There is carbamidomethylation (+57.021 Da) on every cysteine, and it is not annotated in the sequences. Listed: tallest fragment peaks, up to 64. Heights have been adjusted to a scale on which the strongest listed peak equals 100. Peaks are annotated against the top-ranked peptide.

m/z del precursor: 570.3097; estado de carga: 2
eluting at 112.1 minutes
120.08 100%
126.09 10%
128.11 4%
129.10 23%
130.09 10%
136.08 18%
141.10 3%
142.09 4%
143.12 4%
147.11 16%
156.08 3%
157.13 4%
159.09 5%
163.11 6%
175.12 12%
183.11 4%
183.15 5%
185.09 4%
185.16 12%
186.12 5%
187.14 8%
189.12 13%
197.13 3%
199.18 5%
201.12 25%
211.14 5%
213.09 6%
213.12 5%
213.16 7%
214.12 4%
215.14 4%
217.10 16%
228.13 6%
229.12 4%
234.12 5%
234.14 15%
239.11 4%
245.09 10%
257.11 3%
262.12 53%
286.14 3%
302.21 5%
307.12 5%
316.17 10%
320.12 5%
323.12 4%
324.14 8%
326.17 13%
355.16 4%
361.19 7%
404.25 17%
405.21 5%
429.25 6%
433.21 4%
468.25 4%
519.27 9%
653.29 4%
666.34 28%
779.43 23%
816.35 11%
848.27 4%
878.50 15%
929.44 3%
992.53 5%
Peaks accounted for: y1 +K = 147.11, y2 +S = 234.14, y4 +GL = 404.25, y5 +D = 519.27, y6 +F = 666.34, y7 +L = 779.43, y8 +V = 878.50, y9 +N = 992.53, b2 +FN = 262.12, b3 +V = 361.19, y1-H2O = 129.10, y1-NH3 = 130.09, b2-NH3 = 245.09, a2 = 234.12, int LS-H2O = 183.11, int VL-CO = 185.16, int NV-CO = 186.12, int LS = 201.12, int VL = 213.16, int NV = 214.12, int DGL = 286.14, int FDG = 320.12, int LFDG = 433.21, Imm-F = 120.08
Candidate: FNVLFDGLSK
Reliability: 99%
Modified residues: none
Calculated monoisotopic mass: 1138.6023 Da
Precursor error: +2.3 ppm
Intensity explained: 62%
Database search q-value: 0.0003
From protein: Protein VAC14 homolog (VAC14, Q08AM6)
Location: 132-141
Observed mass: 1138.605 Da

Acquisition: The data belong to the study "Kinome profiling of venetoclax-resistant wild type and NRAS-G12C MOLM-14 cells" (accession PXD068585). The sample comes from Homo sapiens. Conditions of this sample: strain: MOLM-14; material: cells; genotype: NRAS G12C; extract: multiplexed kinase inhibitor bead enrichment. The enzyme used for digestion was trypsin. Note that the data were acquired on Q Exactive HF with HCD fragmentation.